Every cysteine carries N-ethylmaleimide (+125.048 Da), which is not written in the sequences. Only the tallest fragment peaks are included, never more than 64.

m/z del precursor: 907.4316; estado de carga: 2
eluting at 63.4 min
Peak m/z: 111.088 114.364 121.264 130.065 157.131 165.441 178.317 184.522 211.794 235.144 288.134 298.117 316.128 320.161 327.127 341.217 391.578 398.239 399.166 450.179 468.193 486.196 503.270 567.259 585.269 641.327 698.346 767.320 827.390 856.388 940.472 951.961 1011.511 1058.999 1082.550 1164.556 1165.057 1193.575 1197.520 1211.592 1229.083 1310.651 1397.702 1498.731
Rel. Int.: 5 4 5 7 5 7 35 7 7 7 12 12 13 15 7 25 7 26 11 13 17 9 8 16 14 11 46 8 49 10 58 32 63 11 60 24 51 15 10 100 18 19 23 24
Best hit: EWTSVEAAIEGGGEGPPK [secure]
PTMs: none
Elemental formula: C79H120N20O29
Theoretical neutral mass: 1812.8530 Da
Bond coverage: 12 of 17
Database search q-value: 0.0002
Residues the ladder does not order: E1-W2, G12-E14, P16-K18
Assignments:
| m/z | ion |
|---|---|
| 288.13 | a(2) |
| 298.12 | b(2)-H2O |
| 316.13 | b(2) |
| 341.22 | y(3) |
| 398.24 | y(4) |
| 399.17 | b(3)-H2O |
| 486.20 | b(4)-H2O |
| 585.27 | b(5)-H2O |
| 641.33 | y(7) |
| 698.35 | y(8) |
| 827.39 | y(9) |
| 856.39 | b(8)-H2O |
| 940.47 | y(10) |
| 1011.51 | y(11) |
| 1082.55 | y(12) |
| 1193.58 | y(13)-H2O |
| 1211.59 | y(13) |
| 1310.65 | y(14) |
| 1397.70 | y(15) |
| 1498.73 | y(16) |

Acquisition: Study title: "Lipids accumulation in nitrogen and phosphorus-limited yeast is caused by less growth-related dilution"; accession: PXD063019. The study covers Yarrowia lipolytica and Rhodotorula toruloides. Experimental condition: strain: IFO0880; material: cells; method: label-free data-dependent acquisition, Orbitrap Fusion Lumos. For digestion, trypsin was used. Fragmentation mode: HCD.